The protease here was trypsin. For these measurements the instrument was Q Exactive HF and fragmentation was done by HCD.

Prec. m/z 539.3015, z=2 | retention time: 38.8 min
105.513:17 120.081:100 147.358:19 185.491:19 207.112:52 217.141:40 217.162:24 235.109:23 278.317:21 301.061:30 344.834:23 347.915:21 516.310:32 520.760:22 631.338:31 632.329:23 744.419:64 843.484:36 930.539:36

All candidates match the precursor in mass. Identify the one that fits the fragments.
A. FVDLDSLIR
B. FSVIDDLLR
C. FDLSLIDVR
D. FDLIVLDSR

B, sequence FSVIDDLLR. Count of matched b and y ions: 1 for A, 6 for B, 1 for C and 1 for D.

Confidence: almost certain
Assigned peaks: {"120.081": "imm F", "744.419": "y6", "207.112": "a2", "843.484": "y7", "930.539": "y8", "516.310": "y4", "631.338": "y5", "235.109": "b2"}